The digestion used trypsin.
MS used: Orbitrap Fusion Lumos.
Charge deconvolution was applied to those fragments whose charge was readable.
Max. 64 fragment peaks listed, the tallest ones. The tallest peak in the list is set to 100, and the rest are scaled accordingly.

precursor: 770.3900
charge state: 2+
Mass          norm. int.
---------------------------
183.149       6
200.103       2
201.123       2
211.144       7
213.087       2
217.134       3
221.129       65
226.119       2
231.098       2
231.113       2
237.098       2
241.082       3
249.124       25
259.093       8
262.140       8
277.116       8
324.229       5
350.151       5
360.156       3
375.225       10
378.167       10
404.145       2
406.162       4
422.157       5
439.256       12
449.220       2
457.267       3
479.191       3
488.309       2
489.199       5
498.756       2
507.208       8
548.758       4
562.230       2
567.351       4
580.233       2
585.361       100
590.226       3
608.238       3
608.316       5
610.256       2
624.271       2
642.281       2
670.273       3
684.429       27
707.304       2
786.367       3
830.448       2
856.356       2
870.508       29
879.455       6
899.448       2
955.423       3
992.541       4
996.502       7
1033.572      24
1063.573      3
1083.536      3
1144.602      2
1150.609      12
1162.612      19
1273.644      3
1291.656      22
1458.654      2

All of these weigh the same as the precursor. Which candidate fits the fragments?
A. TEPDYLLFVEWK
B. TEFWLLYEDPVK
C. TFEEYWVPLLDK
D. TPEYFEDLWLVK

The answer is TFEEYWVPLLDK, option C. Compare the matched b and y ions: 1 for A, 3 for B, 15 for C and 0 for D.

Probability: 0.99
Assignments: [(585.361, "y5+"), (221.129, "a2+"), (870.508, "y7+"), (684.429, "y6+"), (249.124, "b2+"), (1033.572, "y8+"), (1291.656, "y10+"), (1162.612, "y9+"), (439.256, "int(PLLD)"), (378.167, "b3+"), (375.225, "y3+"), (259.093, "int(EE)"), (277.116, "int(FE)"), (507.208, "b4+"), (262.140, "y2+"), (211.144, "int(PL)"), (183.149, "int(PL-CO)"), (422.157, "int(EEY)"), (324.229, "int(PLL)"), (489.199, "b4-H2O+"), (350.151, "int(YW)"), (567.351, "y5-H2O+"), (406.162, "int(FEE)"), (955.423, "b7+"), (241.082, "int(EE-H2O)"), (1273.644, "y10-H2O+"), (479.191, "int(EYW)"), (608.238, "int(EEYW)"), (360.156, "b3-H2O+"), (670.273, "b5+"), (404.145, "int(EEY-H2O)"), (856.356, "b6+"), (449.220, "int(YWV)"), (1144.602, "y9-H2O+"), (231.098, "int(EE-CO)"), (231.113, "b2-H2O+"), (642.281, "a5+"), (488.309, "y4+")]